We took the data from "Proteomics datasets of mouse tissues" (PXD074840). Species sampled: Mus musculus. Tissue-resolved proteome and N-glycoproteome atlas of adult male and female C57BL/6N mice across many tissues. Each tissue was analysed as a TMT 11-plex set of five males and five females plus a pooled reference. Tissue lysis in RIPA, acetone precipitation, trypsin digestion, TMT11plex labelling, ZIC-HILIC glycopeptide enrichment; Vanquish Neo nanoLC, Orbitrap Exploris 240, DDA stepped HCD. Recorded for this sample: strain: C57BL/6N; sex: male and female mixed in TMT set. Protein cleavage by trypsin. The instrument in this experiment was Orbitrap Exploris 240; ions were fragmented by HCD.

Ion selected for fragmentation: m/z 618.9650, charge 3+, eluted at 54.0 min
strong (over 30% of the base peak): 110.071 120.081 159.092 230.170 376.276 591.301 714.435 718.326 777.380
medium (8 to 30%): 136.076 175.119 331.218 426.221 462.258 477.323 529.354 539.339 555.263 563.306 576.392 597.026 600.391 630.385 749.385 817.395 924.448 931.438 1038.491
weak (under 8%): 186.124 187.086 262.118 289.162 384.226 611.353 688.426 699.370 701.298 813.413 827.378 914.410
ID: [TMT6plex]-TMEWFNVYEHNR
Confidence in the match: almost certain, 99%
Modifications: a TMT 6/10/11-plex tag on the N-terminus; Calculated mass: 1853.8722 Da; Precursor error: +0.5 ppm; Intensity explained: 75%; Protein: Myosin-binding protein C, fast-type (Mybpc2, Q5XKE0); Species: Mus musculus; Neutral mass: 1853.873 Da; Residues whose order the peaks leave open: none
Ions assigned:
imm(H) 110.071
imm(F) 120.081
imm(Y) 136.076
imm(W) 159.092
y1 175.119
tag ion 230.170
int FN 262.118
y2 289.162
b1 331.218
y3 426.221
b2 462.258
y4 555.263
a3 563.306
b3 591.301
y5-NH3 701.298
y5 718.326
a4 749.385
b4 777.380
y6 817.395
y7-NH3 914.410
b5 924.448
y7 931.438
b6 1038.491